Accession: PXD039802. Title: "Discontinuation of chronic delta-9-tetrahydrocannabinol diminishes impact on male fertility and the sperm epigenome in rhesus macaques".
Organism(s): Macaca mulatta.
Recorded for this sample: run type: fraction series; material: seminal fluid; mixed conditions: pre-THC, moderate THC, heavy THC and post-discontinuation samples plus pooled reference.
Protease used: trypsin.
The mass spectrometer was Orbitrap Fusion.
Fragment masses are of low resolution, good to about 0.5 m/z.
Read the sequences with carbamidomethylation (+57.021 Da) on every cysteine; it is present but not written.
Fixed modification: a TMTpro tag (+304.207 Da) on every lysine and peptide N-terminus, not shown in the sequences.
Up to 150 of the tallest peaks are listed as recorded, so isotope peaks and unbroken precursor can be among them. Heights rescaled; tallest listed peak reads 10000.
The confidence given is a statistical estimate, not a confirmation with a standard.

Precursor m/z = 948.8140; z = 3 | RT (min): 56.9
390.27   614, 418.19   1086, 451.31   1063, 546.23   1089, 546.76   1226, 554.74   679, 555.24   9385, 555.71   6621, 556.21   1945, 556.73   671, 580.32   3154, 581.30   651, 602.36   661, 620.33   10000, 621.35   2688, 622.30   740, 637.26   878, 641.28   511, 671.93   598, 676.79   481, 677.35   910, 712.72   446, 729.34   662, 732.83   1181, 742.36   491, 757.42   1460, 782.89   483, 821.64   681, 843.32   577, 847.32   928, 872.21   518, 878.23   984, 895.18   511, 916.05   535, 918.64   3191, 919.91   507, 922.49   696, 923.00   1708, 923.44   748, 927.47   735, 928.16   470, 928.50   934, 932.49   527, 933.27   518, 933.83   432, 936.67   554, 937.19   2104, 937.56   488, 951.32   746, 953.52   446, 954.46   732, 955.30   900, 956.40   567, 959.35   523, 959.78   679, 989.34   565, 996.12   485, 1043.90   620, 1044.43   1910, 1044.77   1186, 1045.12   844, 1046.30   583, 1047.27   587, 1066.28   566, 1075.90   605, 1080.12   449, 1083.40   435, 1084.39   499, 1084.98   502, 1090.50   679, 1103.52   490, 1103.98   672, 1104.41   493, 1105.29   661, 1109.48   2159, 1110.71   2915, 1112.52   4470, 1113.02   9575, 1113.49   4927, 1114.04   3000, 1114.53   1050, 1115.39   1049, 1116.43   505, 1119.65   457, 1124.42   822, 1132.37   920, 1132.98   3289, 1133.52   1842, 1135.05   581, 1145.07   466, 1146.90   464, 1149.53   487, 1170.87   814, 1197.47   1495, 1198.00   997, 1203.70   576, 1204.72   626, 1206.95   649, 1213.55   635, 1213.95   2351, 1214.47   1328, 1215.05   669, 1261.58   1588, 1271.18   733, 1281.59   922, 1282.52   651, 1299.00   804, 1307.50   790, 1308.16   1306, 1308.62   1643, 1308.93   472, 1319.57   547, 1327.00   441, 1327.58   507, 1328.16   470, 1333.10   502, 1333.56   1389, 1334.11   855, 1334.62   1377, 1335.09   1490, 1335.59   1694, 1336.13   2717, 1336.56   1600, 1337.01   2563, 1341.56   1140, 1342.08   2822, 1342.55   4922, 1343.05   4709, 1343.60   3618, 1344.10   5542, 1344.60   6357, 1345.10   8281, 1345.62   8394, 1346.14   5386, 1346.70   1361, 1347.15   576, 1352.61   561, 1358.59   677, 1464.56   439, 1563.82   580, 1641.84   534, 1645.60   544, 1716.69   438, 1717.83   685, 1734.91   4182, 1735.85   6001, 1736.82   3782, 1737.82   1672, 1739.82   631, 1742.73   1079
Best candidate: LSDHGLYLCQ(deam)AGDGSNRDEK
Probability: 0.30
Lower-ranked matches: LSDHGLYLCQAGDGSN(deam)RDEK (confidence 0.25); LSDHGLYLCQAGDGSNRDEK as its M+1 isotope (confidence 0.25); something unlisted (confidence 0.20)
Organism: Macaca mulatta
Peak assignments (best match):
m/z 451.31: y1+
m/z 580.32: y2+
m/z 1109.48: y7+
m/z 555.24: y7++
m/z 1281.59: y9+
m/z 1352.61: y10+
m/z 676.79: y10++
m/z 1641.84: y12+
m/z 878.23: y13++
m/z 1044.43: y16++
m/z 1113.02: y17++
m/z 1170.87: y18++
m/z 1213.95: y19++
m/z 418.19: b1+
m/z 620.33: b3+
m/z 757.42: b4+
m/z 927.47: b6+
m/z 1090.50: b7+
m/z 1203.70: b8+
m/z 1563.82: b11+
m/z 1735.85: b13+
m/z 1132.98: b18++
m/z 1197.47: b19++
m/z 1345.62: b9-H2O+
m/z 390.27: a1+
m/z 1335.59: y10-NH3+ or a9+
m/z 581.30: y2+ isotope
m/z 621.35: b3+ isotope
m/z 1282.52: y9+ isotope
m/z 1736.82: b13+ isotope